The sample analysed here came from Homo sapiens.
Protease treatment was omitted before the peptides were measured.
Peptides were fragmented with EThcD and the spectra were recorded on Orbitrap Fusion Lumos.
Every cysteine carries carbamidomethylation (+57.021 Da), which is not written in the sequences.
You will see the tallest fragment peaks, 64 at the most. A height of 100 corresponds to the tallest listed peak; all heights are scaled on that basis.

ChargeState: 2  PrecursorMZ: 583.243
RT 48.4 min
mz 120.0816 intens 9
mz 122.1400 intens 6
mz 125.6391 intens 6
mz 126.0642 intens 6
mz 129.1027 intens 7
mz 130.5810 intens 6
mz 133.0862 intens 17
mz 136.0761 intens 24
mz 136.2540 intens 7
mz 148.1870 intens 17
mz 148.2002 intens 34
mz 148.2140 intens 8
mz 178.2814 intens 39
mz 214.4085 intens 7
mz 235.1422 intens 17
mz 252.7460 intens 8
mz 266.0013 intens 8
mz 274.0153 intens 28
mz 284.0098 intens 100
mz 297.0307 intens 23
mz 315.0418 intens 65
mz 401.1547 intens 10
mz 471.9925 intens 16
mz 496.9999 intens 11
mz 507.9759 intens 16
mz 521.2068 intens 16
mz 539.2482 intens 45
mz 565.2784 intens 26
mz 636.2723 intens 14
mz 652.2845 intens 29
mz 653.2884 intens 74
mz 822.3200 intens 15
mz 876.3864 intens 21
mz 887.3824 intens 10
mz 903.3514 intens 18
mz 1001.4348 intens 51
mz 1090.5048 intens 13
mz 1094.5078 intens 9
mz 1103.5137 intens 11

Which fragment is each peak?
903.3514: y8; 636.2723: b6; 539.2482: c5; 653.2884: c6; 887.3824: c8; 1001.4348: c9; 652.2845: c6-H; 235.1422: a2; 120.0816: Imm-F; 136.0761: Imm-Y

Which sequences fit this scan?
YVSDGNFSNY [almost certain]

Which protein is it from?
Terminal nucleotidyltransferase 5C (TENT5C, Q5VWP2), residues 362 to 371.

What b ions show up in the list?
b6.